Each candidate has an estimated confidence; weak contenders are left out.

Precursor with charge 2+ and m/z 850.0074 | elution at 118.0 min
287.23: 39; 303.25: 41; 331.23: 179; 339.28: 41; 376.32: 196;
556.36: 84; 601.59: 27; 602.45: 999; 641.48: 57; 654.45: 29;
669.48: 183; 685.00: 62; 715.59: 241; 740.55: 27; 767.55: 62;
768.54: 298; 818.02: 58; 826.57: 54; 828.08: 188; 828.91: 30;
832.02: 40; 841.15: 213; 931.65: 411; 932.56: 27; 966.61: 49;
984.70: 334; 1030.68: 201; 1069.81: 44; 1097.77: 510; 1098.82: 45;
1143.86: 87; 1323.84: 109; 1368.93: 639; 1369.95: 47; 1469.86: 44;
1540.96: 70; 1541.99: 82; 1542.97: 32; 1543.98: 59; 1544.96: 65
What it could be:
1. [TMT6plex]-TPQLVSEIPEK[TMT6plex] | high
Molecular formula: C71[13C]8H133N15[15N]2O23
Mass error: +2.0 ppm
Explained intensity: 86%
Cleavages seen: 7 of 10
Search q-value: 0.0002
Protein match: X-linked retinitis pigmentosa GTPase regulator (RPGR, Q92834)
Protein positions: 234-244
Protein's organism: Homo sapiens
Neutral mass: 1698.000 Da
Residues the ladder does not order: P2-Q3, S6-E7, P9-E10
Peak identities: y1 at 376.32; y3 at 602.45; y4 at 715.59; y6 at 931.65; y7 at 1030.68; y8 at 1143.86; y10 at 1368.93; y10++ at 685.00; b1 at 331.23; b3 at 556.36; b4 at 669.48; b5 at 768.54; b7 at 984.70; b8 at 1097.77; b10 at 1323.84; y5-H2O at 826.57; b7-H2O at 966.61; a1 at 303.25; a4 at 641.48; a5 at 740.55; a8 at 1069.81; precursor-H2O++ at 841.15; y6 isotope at 932.56; b8 isotope at 1098.82; y10 isotope at 1369.95

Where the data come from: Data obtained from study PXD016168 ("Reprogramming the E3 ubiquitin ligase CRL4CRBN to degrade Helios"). Species sampled: Homo sapiens. Sample details: run type: fraction series; strain: Jurkat; material: cells; health: T-cell acute lymphoblastic leukemia cell line; time: 4 hours; tmt channels: vehicle (DMSO) x3, ALV1 1 µM, ALV2 1 µM; fraction: 20. Digestion protease: trypsin. MS2 spectra: CID, acquired on Orbitrap Fusion Lumos. Expect fragment mass errors of up to 0.5 m/z.